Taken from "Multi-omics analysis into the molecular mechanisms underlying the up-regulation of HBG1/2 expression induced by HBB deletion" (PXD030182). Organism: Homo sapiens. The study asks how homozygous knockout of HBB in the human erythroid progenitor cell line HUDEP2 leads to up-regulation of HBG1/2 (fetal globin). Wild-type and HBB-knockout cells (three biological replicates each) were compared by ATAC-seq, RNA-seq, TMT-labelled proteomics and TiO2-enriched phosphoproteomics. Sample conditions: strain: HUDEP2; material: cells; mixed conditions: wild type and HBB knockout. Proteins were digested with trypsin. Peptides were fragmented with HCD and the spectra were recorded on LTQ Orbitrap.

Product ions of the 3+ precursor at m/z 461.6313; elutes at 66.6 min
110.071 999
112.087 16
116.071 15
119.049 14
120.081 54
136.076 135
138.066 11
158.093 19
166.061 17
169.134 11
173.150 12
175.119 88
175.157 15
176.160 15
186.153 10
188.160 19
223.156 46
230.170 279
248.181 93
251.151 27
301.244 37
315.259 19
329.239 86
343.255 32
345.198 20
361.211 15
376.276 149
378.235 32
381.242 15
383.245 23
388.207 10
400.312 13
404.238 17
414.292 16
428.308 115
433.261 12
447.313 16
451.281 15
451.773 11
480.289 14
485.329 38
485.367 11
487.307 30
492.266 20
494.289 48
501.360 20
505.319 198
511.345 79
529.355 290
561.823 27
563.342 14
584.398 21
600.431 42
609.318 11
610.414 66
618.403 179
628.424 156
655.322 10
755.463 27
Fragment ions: 376.276: y1, 505.319: y2, 618.403: y3, 755.463: y4, 378.235: y4(2+), 329.239: b1, 428.308: b2, 529.355: b3, 628.424: b4, 383.245: b5(2+), 487.307: y2-H2O, 511.345: b3-H2O, 610.414: b4-H2O, 301.244: a1, 400.312: a2, 501.360: a3, 600.431: a4, 223.156: int(HL-CO), 251.151: int(HL), 110.071: H immonium, 230.170: cleaved tag
What it could be:
  (+229.16)-VVTVHLEK(+229.16): 0.99
Modified residues: a TMT 6/10/11-plex tag on the N-terminus and a TMT 6/10/11-plex tag on K8
Mass error: +1.6 ppm
Explained intensity: 75%
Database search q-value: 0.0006
Source protein: Nuclear migration protein nudC (NUDC, Q9Y266)